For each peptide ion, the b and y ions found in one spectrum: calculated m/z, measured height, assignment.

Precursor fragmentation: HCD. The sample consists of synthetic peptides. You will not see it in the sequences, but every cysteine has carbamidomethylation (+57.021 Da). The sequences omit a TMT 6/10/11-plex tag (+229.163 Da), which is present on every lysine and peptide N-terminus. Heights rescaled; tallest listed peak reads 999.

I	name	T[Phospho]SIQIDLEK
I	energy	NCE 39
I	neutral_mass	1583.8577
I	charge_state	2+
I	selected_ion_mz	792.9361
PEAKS
376.28 [899] "y1"
411.18 [260] "b1"
498.22 [70] "b2"
505.32 [390] "y2"
611.30 [70] "b3"
618.40 [999] "y3"
733.43 [539] "y4"
739.36 [90] "b4"
846.51 [290] "y5"
852.44 [40] "b5"
967.47 [50] "b6"
974.57 [290] "y6"
1087.66 [120] "y7"
1174.69 [220] "y8"
END

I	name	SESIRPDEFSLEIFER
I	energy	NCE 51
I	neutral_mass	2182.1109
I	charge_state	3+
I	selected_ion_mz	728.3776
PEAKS
175.12 [999] "y1"
226.12 [80] "y3^2+"
304.16 [100] "y2"
317.20 [260] "b1"
401.73 [80] "b5^2+"
446.24 [639] "b2"
447.24 [60] "y7^2+"
450.26 [20] "b6^2+"
451.23 [110] "y3"
507.77 [440] "b7^2+"
533.28 [859] "b3"
564.31 [200] "y4"
572.30 [180] "b8^2+"
645.83 [60] "b9^2+"
646.36 [200] "b4"
689.35 [120] "b10^2+"
693.36 [60] "y5"
745.89 [10] "b11^2+"
802.46 [20] "b5"
806.44 [40] "y6"
810.41 [20] "b12^2+"
893.47 [70] "y7"
1014.54 [40] "b7"
1040.54 [40] "y8"
1169.58 [40] "y9"
1381.66 [20] "y11"
END

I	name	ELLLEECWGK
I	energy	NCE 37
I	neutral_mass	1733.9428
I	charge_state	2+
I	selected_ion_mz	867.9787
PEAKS
359.21 [989] "b1"
376.28 [290] "y1"
433.30 [559] "y2"
472.30 [979] "b2"
585.38 [999] "b3"
619.38 [350] "y3"
698.46 [480] "b4"
779.41 [420] "y4"
827.51 [450] "b5"
908.45 [360] "y5"
956.55 [320] "b6"
1037.49 [410] "y6"
1116.58 [200] "b7"
1150.58 [400] "y7"
1263.66 [210] "y8"
1302.66 [40] "b8"
1359.68 [40] "b9"
1376.74 [180] "y9"
END

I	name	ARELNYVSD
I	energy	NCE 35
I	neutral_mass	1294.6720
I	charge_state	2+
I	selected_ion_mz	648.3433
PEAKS
134.04 [50] "y1"
221.08 [320] "y2"
301.21 [20] "b1"
320.15 [20] "y3"
350.22 [30] "b4^2+"
407.24 [380] "b5^2+"
457.31 [20] "b2"
488.77 [999] "b6^2+"
538.31 [699] "b7^2+"
581.82 [340] "b8^2+"
586.35 [20] "b3"
699.44 [20] "b4"
813.48 [150] "b5"
976.54 [220] "b6"
995.48 [10] "y8"
1075.61 [70] "b7"
END

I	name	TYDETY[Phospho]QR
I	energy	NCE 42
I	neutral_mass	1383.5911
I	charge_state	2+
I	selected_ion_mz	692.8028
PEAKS
175.12 [959] "y1"
303.18 [160] "y2"
331.22 [450] "b1"
494.28 [190] "b2"
546.21 [130] "y3"
609.31 [999] "b3"
647.25 [320] "y4"
738.35 [470] "b4"
776.30 [260] "y5"
839.40 [350] "b5"
891.32 [140] "y6"
1054.39 [170] "y7"
1082.43 [60] "b6"
END

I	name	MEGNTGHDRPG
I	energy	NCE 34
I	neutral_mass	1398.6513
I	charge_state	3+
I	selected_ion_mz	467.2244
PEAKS
173.09 [260] "y2"
291.14 [919] "y5^2+"
319.65 [250] "y6^2+"
329.19 [420] "y3"
361.21 [290] "b1"
370.18 [170] "y7^2+"
427.20 [70] "y8^2+"
444.22 [999] "y4"
455.71 [70] "y9^2+"
478.73 [30] "b7^2+"
490.25 [410] "b2"
536.24 [50] "b8^2+"
547.27 [809] "b3"
581.28 [749] "y5"
614.29 [70] "b9^2+"
638.30 [829] "y6"
661.32 [909] "b4"
739.35 [200] "y7"
762.37 [120] "b5"
819.39 [330] "b6"
1039.46 [40] "y10"
END

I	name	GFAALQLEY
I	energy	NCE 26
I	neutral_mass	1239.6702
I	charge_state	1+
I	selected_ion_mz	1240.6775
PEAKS
287.19 [20] "b1"
434.26 [90] "b2"
505.30 [190] "b3"
576.33 [400] "b4"
689.42 [569] "b5"
817.48 [879] "b6"
930.56 [739] "b7"
1059.60 [999] "b8"
END

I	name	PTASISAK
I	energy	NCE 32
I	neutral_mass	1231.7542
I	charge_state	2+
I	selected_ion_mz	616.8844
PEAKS
376.28 [999] "y1"
428.27 [360] "b2"
447.31 [360] "y2"
499.31 [460] "b3"
534.34 [859] "y3"
586.34 [549] "b4"
647.43 [340] "y4"
699.42 [440] "b5"
734.46 [659] "y5"
786.46 [240] "b6"
805.50 [310] "y6"
857.49 [190] "b7"
906.55 [230] "y7"
END

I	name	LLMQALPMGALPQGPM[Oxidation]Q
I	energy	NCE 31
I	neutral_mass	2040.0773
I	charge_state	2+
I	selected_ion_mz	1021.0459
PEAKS
147.08 [30] "y1"
294.11 [60] "y2"
343.25 [30] "b1"
391.16 [280] "y3"
448.19 [330] "y4"
456.34 [90] "b2"
576.24 [30] "y5"
587.38 [80] "b3"
673.30 [809] "y6"
715.44 [140] "b4"
786.47 [400] "b5"
899.56 [999] "b6"
1127.65 [80] "b8"
1142.53 [30] "y11"
1184.67 [60] "b9"
1255.71 [250] "b10"
1368.79 [290] "b11"
END

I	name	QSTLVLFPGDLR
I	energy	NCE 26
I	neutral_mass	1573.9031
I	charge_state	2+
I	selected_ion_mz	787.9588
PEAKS
175.12 [60] "y1"
288.20 [999] "y2"
358.23 [110] "b1"
445.26 [30] "b2"
546.31 [40] "b3"
557.30 [90] "y5"
659.39 [80] "b4"
704.37 [70] "y6"
758.46 [140] "b5"
817.46 [80] "y7"
871.55 [150] "b6"
916.53 [50] "y8"
1018.61 [240] "b7"
1029.61 [50] "y9"
1130.66 [30] "y10"
1217.69 [90] "y11"
1287.71 [679] "b10"
1400.80 [30] "b11"
END

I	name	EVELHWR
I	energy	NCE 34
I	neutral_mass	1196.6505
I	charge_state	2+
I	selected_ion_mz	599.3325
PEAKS
175.12 [999] "y1"
359.21 [360] "b1"
361.20 [240] "y2"
419.24 [400] "b5^2+"
458.28 [130] "b2"
512.28 [100] "b6^2+"
587.32 [749] "b3"
611.34 [470] "y4"
700.41 [779] "b4"
837.47 [579] "b5"
839.45 [360] "y6"
1023.55 [130] "b6"
END

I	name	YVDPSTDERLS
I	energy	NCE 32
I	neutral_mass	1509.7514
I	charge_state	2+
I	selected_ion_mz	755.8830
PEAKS
219.13 [10] "y2"
375.24 [60] "y3"
393.23 [130] "b1"
492.30 [90] "b2"
504.28 [500] "y4"
607.33 [999] "b3"
619.30 [10] "y5"
646.82 [140] "b9^2+"
703.36 [70] "b10^2+"
791.41 [30] "b5"
892.46 [20] "b6"
904.44 [799] "y8"
1007.49 [210] "b7"
1019.46 [30] "y9"
1118.53 [40] "y10"
1136.53 [20] "b8"
END

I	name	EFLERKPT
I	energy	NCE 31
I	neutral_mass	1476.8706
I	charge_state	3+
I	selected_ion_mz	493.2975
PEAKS
217.12 [999] "y2"
359.21 [382] "b1"
365.74 [764] "y4^2+"
452.76 [705] "b5^2+"
486.81 [147] "y6^2+"
506.28 [940] "b2"
560.34 [646] "y7^2+"
574.38 [411] "y3"
619.37 [793] "b3"
631.39 [411] "b6^2+"
748.41 [735] "b4"
904.51 [176] "b5"
END

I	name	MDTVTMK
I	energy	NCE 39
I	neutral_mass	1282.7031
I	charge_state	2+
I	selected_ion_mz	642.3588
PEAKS
361.21 [320] "b1"
376.28 [549] "y1"
476.24 [999] "b2"
507.32 [340] "y2"
577.29 [470] "b3"
608.36 [589] "y3"
676.35 [410] "b4"
707.43 [180] "y4"
777.40 [260] "b5"
808.48 [400] "y5"
908.44 [120] "b6"
923.51 [230] "y6"
END